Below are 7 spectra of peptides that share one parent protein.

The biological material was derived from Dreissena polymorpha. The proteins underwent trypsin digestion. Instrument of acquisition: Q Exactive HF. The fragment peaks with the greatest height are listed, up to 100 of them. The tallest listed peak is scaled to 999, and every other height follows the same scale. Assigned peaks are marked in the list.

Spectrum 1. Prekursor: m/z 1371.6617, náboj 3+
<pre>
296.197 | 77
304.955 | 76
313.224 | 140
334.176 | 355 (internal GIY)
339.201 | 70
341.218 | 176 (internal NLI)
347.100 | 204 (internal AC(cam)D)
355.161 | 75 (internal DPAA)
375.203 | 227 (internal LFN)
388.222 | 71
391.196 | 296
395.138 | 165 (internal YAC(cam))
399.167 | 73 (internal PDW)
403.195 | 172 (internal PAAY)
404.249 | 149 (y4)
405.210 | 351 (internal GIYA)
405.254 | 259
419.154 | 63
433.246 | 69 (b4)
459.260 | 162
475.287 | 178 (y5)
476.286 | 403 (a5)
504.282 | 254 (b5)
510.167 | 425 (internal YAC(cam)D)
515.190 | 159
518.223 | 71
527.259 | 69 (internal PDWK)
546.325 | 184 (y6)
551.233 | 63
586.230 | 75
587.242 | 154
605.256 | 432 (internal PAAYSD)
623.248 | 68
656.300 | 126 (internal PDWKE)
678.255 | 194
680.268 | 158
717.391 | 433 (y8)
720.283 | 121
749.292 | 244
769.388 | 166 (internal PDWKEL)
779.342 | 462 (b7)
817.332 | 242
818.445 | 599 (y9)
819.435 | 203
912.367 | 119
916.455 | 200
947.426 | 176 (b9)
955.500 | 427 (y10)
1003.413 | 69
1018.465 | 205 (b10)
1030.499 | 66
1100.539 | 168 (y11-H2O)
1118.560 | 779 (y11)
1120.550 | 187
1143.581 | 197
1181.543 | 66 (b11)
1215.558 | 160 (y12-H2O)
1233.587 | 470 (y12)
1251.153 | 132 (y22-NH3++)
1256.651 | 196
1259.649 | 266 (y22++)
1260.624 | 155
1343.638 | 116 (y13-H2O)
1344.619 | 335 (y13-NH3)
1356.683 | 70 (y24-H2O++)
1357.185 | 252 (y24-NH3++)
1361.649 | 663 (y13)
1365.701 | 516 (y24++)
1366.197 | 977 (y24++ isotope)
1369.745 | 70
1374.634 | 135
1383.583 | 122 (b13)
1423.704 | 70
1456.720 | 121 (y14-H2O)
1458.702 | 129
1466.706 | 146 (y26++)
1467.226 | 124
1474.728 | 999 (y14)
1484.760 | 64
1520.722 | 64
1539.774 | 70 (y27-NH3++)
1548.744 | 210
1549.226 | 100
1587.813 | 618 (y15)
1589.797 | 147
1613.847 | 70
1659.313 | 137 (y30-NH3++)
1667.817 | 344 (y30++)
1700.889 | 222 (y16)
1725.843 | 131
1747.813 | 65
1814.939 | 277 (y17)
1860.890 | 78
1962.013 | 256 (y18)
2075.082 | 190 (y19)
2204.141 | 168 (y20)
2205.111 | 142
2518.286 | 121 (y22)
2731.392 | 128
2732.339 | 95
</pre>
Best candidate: VGIYAC(cam)DPAAYSDPDWKELFNLIIQDYHTGNAAGTVK
Estimated probability: 99%

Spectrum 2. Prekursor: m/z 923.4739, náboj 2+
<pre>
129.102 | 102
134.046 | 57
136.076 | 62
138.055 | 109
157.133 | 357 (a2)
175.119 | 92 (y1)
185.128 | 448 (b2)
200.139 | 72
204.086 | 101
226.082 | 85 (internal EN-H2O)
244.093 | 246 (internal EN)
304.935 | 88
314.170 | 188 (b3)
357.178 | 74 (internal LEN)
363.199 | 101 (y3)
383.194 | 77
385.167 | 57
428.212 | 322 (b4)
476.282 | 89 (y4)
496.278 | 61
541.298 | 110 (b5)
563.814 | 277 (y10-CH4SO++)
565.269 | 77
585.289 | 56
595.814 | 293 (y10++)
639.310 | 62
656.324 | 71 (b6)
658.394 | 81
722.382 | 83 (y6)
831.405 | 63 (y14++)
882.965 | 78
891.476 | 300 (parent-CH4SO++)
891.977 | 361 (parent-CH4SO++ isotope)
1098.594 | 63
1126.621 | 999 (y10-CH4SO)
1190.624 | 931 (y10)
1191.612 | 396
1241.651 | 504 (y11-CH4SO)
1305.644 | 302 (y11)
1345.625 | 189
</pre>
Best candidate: ALENIDPENKM(ox)VLSTR
Estimated probability: 99%

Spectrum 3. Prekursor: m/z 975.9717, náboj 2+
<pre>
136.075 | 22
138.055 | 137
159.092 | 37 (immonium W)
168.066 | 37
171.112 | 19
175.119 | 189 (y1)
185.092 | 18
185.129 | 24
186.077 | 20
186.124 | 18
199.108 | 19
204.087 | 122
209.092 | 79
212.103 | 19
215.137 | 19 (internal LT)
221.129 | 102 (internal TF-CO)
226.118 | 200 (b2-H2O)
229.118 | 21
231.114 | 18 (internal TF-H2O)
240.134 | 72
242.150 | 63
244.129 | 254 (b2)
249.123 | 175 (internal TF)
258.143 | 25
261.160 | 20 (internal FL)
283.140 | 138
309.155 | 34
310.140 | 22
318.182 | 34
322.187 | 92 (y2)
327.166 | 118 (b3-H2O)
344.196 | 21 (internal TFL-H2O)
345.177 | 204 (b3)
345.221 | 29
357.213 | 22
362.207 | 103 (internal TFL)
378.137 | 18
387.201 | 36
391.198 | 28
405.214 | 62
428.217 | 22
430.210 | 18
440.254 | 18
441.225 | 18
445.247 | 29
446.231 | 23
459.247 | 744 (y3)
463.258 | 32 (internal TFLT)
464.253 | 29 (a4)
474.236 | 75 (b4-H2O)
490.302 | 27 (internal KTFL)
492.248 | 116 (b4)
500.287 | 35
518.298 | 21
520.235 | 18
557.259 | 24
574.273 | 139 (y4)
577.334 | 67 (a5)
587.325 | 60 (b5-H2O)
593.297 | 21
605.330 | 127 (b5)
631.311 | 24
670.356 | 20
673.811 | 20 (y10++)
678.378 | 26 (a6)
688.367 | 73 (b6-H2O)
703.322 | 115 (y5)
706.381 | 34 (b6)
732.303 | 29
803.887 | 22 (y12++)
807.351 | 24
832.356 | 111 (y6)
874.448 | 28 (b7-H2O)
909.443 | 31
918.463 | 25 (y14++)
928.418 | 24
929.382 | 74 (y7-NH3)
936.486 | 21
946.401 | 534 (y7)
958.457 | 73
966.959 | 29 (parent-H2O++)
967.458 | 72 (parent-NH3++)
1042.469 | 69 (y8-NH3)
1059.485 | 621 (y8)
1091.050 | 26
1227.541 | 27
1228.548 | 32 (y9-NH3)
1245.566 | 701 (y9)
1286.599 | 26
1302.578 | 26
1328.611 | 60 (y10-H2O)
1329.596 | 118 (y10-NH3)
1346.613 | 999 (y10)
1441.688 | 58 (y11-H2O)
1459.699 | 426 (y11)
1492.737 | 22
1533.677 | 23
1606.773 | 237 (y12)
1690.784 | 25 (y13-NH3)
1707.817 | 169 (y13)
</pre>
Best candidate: DKTFLTWLNEEDHFR
Estimated probability: 99%

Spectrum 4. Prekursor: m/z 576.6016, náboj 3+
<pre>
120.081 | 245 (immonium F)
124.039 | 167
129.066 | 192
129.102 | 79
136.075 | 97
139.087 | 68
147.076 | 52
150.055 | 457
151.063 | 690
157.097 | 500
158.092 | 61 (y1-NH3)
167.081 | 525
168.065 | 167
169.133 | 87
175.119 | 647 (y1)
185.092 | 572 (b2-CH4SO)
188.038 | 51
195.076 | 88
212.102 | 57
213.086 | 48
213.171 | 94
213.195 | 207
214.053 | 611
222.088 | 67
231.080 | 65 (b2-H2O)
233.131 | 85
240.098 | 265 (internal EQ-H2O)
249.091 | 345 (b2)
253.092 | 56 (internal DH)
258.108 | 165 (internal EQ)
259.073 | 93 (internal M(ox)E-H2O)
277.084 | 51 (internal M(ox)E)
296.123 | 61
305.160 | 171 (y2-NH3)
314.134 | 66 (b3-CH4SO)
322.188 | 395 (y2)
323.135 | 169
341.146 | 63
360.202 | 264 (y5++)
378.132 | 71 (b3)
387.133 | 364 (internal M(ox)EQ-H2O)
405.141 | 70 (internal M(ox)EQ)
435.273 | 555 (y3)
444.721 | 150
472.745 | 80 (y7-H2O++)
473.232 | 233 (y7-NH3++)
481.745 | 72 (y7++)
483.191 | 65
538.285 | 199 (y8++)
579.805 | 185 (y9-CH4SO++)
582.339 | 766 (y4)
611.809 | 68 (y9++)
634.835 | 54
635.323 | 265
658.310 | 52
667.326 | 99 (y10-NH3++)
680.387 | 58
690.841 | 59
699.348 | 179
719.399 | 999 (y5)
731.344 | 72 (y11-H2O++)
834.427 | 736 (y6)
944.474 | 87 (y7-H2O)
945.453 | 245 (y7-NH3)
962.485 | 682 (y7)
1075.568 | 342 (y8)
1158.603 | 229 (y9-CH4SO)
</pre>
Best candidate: TM(ox)EQM(ox)IQDHFLFR
Estimated probability: 99%

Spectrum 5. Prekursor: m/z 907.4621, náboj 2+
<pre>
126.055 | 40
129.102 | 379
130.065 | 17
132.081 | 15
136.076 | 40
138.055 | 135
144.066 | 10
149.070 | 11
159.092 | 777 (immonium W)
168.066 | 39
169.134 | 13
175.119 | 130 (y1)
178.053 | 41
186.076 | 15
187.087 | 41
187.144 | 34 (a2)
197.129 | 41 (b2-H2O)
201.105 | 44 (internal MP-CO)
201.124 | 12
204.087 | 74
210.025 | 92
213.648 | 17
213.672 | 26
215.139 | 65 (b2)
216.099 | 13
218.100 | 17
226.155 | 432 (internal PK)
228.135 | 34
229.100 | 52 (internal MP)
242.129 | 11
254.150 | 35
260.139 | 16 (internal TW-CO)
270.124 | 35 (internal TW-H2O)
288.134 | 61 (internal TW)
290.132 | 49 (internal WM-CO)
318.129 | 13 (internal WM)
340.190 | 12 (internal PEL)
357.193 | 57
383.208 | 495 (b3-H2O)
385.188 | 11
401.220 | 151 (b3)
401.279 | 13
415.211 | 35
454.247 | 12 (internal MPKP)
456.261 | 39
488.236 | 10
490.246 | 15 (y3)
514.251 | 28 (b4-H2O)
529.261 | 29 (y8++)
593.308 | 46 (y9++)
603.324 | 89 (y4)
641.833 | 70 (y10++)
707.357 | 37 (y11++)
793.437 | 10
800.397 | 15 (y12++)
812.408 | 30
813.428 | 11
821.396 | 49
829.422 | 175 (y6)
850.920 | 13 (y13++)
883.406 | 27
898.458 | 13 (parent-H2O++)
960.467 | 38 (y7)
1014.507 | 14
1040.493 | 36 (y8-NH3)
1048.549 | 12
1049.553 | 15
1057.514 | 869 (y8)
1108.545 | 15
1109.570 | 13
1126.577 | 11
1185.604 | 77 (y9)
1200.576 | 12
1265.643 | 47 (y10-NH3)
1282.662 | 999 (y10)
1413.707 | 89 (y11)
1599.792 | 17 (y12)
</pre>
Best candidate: LTWMPKPMPELWER
Estimated probability: 99%

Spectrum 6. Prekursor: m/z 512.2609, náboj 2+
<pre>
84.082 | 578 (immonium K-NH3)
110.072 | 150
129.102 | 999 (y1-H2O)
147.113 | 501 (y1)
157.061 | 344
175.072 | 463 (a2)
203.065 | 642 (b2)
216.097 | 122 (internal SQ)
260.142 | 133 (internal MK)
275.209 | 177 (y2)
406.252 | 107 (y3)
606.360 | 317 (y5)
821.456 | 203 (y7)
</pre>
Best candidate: SDSQSLMKK
Estimated probability: 99%

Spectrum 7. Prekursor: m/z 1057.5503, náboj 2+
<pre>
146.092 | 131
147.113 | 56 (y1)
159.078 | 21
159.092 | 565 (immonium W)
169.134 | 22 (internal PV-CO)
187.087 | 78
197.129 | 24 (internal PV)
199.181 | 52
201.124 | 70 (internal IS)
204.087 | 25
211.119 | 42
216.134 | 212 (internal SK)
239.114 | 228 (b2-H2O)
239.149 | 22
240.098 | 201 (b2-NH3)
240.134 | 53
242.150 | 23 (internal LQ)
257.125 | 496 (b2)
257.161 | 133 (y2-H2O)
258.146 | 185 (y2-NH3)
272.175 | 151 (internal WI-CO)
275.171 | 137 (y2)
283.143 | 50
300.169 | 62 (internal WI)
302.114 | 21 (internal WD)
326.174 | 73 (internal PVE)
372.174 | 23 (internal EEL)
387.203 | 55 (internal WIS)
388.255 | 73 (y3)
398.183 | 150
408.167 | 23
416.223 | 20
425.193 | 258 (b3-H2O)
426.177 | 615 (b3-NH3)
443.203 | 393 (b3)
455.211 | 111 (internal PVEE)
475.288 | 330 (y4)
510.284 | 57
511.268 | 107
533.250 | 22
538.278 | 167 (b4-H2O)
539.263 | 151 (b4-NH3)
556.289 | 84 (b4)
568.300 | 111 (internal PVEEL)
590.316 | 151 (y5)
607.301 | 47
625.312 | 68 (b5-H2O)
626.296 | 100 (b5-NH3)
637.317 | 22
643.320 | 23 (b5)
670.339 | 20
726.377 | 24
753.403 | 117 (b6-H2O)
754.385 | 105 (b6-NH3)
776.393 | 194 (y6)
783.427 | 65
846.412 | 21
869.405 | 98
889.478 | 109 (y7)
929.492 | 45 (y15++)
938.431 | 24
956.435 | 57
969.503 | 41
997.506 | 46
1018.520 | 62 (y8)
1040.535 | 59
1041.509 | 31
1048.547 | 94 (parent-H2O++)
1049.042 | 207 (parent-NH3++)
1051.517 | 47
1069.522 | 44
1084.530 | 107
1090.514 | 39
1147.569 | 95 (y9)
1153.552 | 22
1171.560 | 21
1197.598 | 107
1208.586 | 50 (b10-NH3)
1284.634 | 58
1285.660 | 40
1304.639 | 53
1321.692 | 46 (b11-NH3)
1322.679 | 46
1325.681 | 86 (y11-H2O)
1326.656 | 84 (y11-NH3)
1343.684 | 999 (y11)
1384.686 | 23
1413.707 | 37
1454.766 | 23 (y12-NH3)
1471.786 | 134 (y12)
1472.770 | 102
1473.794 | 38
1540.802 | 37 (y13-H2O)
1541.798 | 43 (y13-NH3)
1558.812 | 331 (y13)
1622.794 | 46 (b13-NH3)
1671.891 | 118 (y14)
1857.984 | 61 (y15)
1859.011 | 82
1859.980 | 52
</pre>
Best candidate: QQWISKPVEELWDSLQK
Estimated probability: 99%

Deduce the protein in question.
Arginine kinase (DPMN_045310, A0A9D4I1A3).

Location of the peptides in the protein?
QQWISKPVEELWDSLQK (51-67), VGIYACDPAAYSDPDWKELFNLIIQDYHTGNAAGTVK (112-148), DKTFLTWLNEEDHFR (268-282), LTWMPKPMPELWER (409-422), SDSQSLMKK (426-434), ALENIDPENKMVLSTR (515-530), TMEQMIQDHFLFR (583-595).

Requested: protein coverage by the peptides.
The covered part amounts to 121 of 765 residues (16%).